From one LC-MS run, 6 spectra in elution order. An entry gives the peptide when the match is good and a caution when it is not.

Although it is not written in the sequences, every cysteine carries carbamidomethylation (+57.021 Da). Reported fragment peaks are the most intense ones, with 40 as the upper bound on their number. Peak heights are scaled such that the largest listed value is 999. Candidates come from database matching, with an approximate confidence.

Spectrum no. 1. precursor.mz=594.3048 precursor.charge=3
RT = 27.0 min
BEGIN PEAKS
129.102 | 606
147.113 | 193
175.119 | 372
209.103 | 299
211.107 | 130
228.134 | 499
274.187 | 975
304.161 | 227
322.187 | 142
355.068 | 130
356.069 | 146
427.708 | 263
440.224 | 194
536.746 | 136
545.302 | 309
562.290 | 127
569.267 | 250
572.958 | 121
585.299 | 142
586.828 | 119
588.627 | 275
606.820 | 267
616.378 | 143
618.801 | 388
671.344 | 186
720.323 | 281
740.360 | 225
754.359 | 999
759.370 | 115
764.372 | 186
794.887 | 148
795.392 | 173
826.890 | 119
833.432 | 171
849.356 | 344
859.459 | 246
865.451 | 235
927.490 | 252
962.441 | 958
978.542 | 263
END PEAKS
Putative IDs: {"PRADEERPGLDAAEVR": 0.90}
Fragment matches:
BEGIN PEAKS
129.102 | 606 <?>
147.113 | 193 <?>
175.119 | 372 <y1>
209.103 | 299 <?>
211.107 | 130 <?>
228.134 | 499 <?>
274.187 | 975 <y2>
304.161 | 227 <?>
322.187 | 142 <?>
355.068 | 130 <?>
356.069 | 146 <?>
427.708 | 263 <b7^2>
440.224 | 194 <b4>
536.746 | 136 <?>
545.302 | 309 <y5>
562.290 | 127 <?>
569.267 | 250 <b5>
572.958 | 121 <?>
585.299 | 142 <?>
586.828 | 119 <?>
588.627 | 275 <precursor-NH3^3>
606.820 | 267 <y11^2>
616.378 | 143 <?>
618.801 | 388 <b11^2>
671.344 | 186 <y12^2>
720.323 | 281 <?>
740.360 | 225 <?>
754.359 | 999 <b14^2>
759.370 | 115 <?>
764.372 | 186 <y14^2>
794.887 | 148 <b15-H2O^2>
795.392 | 173 <b15-H2O^2 M+1>
826.890 | 119 <?>
833.432 | 171 <?>
849.356 | 344 <?>
859.459 | 246 <?>
865.451 | 235 <?>
927.490 | 252 <y9>
962.441 | 958 <?>
978.542 | 263 <?>
END PEAKS

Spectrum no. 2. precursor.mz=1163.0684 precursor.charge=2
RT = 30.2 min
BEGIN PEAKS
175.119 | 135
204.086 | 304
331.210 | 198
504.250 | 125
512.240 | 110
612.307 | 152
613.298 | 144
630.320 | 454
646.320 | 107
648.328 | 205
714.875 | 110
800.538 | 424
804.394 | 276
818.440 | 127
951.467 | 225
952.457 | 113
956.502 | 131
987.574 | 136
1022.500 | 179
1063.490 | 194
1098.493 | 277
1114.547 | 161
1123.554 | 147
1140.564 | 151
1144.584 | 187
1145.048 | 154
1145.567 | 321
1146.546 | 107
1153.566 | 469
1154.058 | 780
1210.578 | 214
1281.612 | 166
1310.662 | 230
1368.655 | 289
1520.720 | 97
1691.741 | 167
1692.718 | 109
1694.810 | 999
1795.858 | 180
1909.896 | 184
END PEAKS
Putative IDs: {"KGSAANTPTQSASTAFGTAASNQR isolated at M+1": 0.99}
Fragment matches:
BEGIN PEAKS
175.119 | 135 <y1>
204.086 | 304 <?>
331.210 | 198 <?>
504.250 | 125 <y4>
512.240 | 110 <b6-NH3>
612.307 | 152 <b7-H2O>
613.298 | 144 <b7-NH3>
630.320 | 454 <b7>
646.320 | 107 <y6>
648.328 | 205 <?>
714.875 | 110 <?>
800.538 | 424 <?>
804.394 | 276 <y8>
818.440 | 127 <?>
951.467 | 225 <y9>
952.457 | 113 <?>
956.502 | 131 <?>
987.574 | 136 <?>
1022.500 | 179 <y10>
1063.490 | 194 <?>
1098.493 | 277 <?>
1114.547 | 161 <b12>
1123.554 | 147 <y11>
1140.564 | 151 <?>
1144.584 | 187 <?>
1145.048 | 154 <?>
1145.567 | 321 <?>
1146.546 | 107 <?>
1153.566 | 469 <precursor-H2O^2>
1154.058 | 780 <precursor-NH3^2>
1210.578 | 214 <y12>
1281.612 | 166 <y13>
1310.662 | 230 <?>
1368.655 | 289 <y14>
1520.720 | 97 <b16>
1691.741 | 167 <?>
1692.718 | 109 <?>
1694.810 | 999 <y17>
1795.858 | 180 <y18>
1909.896 | 184 <y19>
END PEAKS

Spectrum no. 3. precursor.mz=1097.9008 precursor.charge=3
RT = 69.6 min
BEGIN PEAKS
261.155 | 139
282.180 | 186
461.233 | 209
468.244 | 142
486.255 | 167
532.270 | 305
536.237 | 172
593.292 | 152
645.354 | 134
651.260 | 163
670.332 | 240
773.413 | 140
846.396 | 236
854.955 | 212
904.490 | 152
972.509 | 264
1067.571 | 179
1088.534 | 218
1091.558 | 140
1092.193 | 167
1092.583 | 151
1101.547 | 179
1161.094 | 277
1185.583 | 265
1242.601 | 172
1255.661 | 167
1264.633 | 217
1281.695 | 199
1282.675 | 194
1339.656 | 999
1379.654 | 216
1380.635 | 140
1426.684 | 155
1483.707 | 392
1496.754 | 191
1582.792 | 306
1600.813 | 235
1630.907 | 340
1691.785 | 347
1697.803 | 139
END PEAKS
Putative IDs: {"LSVADIENKPSTPLKDVGSPGPPQIVDMEEK isolated at M+1": 0.90}
Fragment matches:
BEGIN PEAKS
261.155 | 139 <?>
282.180 | 186 <b3-H2O>
461.233 | 209 <?>
468.244 | 142 <b5-H2O>
486.255 | 167 <b5>
532.270 | 305 <?>
536.237 | 172 <y4>
593.292 | 152 <y10^2>
645.354 | 134 <?>
651.260 | 163 <y5>
670.332 | 240 <y12^2>
773.413 | 140 <?>
846.396 | 236 <y7-NH3>
854.955 | 212 <b16^2>
904.490 | 152 <b17^2>
972.509 | 264 <?>
1067.571 | 179 <b10>
1088.534 | 218 <y9>
1091.558 | 140 <precursor-H2O^3>
1092.193 | 167 <?>
1092.583 | 151 <?>
1101.547 | 179 <?>
1161.094 | 277 <y22^2>
1185.583 | 265 <y10>
1242.601 | 172 <y11>
1255.661 | 167 <b12>
1264.633 | 217 <?>
1281.695 | 199 <?>
1282.675 | 194 <?>
1339.656 | 999 <y12>
1379.654 | 216 <?>
1380.635 | 140 <?>
1426.684 | 155 <y13>
1483.707 | 392 <y14>
1496.754 | 191 <?>
1582.792 | 306 <y15>
1600.813 | 235 <?>
1630.907 | 340 <?>
1691.785 | 347 <?>
1697.803 | 139 <y16>
END PEAKS

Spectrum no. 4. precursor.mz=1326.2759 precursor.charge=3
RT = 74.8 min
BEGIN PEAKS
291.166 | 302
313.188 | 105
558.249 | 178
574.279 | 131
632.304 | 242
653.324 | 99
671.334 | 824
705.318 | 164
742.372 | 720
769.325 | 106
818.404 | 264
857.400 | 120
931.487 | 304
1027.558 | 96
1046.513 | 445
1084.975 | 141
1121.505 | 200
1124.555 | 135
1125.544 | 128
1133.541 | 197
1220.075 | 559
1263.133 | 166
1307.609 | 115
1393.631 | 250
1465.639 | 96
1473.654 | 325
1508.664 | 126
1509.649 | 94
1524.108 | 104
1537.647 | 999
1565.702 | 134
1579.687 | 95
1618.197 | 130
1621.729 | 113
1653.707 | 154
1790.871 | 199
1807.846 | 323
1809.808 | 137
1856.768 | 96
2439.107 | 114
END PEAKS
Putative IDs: {"GADGKEFLLDSPYGDELPSKGFDPGM[Oxidation]DTYDAPPADGSK isolated at M+1": 0.75, "GADGKEFLLDSPYGDELPSKGFDP[Oxidation]GMDTYDAPPADGSK isolated at M+1": 0.15}
Positional isomers that this scan does not fully resolve.
Fragment matches (top candidate):
BEGIN PEAKS
291.166 | 302 <y3>
313.188 | 105 <internal PSK>
558.249 | 178 <b6>
574.279 | 131 <y6>
632.304 | 242 <internal PSKGFD>
653.324 | 99 <y7-H2O>
671.334 | 824 <y7>
705.318 | 164 <b7>
742.372 | 720 <y8>
769.325 | 106 <y15^2>
818.404 | 264 <b8>
857.400 | 120 <y9>
931.487 | 304 <b9>
1027.558 | 96 <?>
1046.513 | 445 <b10>
1084.975 | 141 <y21^2>
1121.505 | 200 <y11>
1124.555 | 135 <?>
1125.544 | 128 <?>
1133.541 | 197 <b11>
1220.075 | 559 <b23^2>
1263.133 | 166 <?>
1307.609 | 115 <?>
1393.631 | 250 <?>
1465.639 | 96 <y28^2>
1473.654 | 325 <y15-CH4SO>
1508.664 | 126 <?>
1509.649 | 94 <?>
1524.108 | 104 <?>
1537.647 | 999 <y15>
1565.702 | 134 <b15>
1579.687 | 95 <y30^2>
1618.197 | 130 <?>
1621.729 | 113 <?>
1653.707 | 154 <?>
1790.871 | 199 <?>
1807.846 | 323 <b17>
1809.808 | 137 <?>
1856.768 | 96 <y18>
2439.107 | 114 <b23>
END PEAKS

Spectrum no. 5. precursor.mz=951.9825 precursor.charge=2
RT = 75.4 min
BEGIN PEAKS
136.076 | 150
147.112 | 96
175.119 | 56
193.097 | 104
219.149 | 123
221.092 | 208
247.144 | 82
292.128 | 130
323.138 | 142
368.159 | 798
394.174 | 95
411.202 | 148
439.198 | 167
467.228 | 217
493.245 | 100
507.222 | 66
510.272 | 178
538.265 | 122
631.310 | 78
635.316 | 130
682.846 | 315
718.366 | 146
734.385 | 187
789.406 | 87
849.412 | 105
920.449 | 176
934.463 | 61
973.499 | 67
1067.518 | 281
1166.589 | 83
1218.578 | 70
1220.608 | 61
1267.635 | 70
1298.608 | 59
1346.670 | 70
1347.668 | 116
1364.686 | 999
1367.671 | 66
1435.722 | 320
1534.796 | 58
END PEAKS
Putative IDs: {"GYFVAPTVFADVKDNMK isolated at M+1": 0.99}
Fragment matches:
BEGIN PEAKS
136.076 | 150 <imm(Y)>
147.112 | 96 <y1>
175.119 | 56 <?>
193.097 | 104 <a2>
219.149 | 123 <internal FV-CO>
221.092 | 208 <b2>
247.144 | 82 <internal FV>
292.128 | 130 <?>
323.138 | 142 <?>
368.159 | 798 <b3>
394.174 | 95 <?>
411.202 | 148 <?>
439.198 | 167 <?>
467.228 | 217 <b4>
493.245 | 100 <?>
507.222 | 66 <y4>
510.272 | 178 <a5>
538.265 | 122 <b5>
631.310 | 78 <internal PTVFAD>
635.316 | 130 <b6>
682.846 | 315 <y12^2>
718.366 | 146 <y13^2>
734.385 | 187 <y6>
789.406 | 87 <?>
849.412 | 105 <y7>
920.449 | 176 <y8>
934.463 | 61 <?>
973.499 | 67 <?>
1067.518 | 281 <y9>
1166.589 | 83 <y10>
1218.578 | 70 <?>
1220.608 | 61 <?>
1267.635 | 70 <b12>
1298.608 | 59 <?>
1346.670 | 70 <y12-H2O>
1347.668 | 116 <y12-NH3>
1364.686 | 999 <y12>
1367.671 | 66 <?>
1435.722 | 320 <y13>
1534.796 | 58 <y14>
END PEAKS

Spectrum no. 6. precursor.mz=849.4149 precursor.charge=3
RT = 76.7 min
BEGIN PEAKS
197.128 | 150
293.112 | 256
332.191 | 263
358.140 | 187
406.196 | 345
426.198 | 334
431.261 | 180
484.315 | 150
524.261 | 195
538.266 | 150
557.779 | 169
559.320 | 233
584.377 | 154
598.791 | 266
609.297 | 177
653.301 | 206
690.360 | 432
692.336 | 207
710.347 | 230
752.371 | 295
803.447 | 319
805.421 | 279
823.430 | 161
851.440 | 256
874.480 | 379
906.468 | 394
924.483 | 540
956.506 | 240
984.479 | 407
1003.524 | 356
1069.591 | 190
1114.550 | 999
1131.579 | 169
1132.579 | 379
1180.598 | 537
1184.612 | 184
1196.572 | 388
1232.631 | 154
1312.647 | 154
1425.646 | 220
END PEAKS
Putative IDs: {"SAHLEATLTPVNDPTM[Oxidation]VVEWYR isolated at M+1": 0.90, "SAHLEATLTPVN[Deamidated]DPTM[Oxidation]VVEWYR": 0.05}
Either deamidation, or the instrument picked a heavier isotope.
Fragment matches (top candidate):
BEGIN PEAKS
197.128 | 150 <?>
293.112 | 256 <?>
332.191 | 263 <?>
358.140 | 187 <?>
406.196 | 345 <?>
426.198 | 334 <internal PVND>
431.261 | 180 <?>
484.315 | 150 <?>
524.261 | 195 <y3>
538.266 | 150 <b5>
557.779 | 169 <?>
559.320 | 233 <?>
584.377 | 154 <?>
598.791 | 266 <y9^2>
609.297 | 177 <b6>
653.301 | 206 <y4>
690.360 | 432 <?>
692.336 | 207 <b7-H2O>
710.347 | 230 <b7>
752.371 | 295 <y5>
803.447 | 319 <?>
805.421 | 279 <b8-H2O>
823.430 | 161 <b8>
851.440 | 256 <y6>
874.480 | 379 <?>
906.468 | 394 <b9-H2O>
924.483 | 540 <b9>
956.506 | 240 <?>
984.479 | 407 <?>
1003.524 | 356 <b10-H2O>
1069.591 | 190 <?>
1114.550 | 999 <?>
1131.579 | 169 <?>
1132.579 | 379 <y9-CH4SO>
1180.598 | 537 <?>
1184.612 | 184 <?>
1196.572 | 388 <y9>
1232.631 | 154 <?>
1312.647 | 154 <?>
1425.646 | 220 <y11>
END PEAKS

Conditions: The sample was obtained from Nasonia vitripennis. Digested with trypsin. Spectrometer: Q Exactive HF.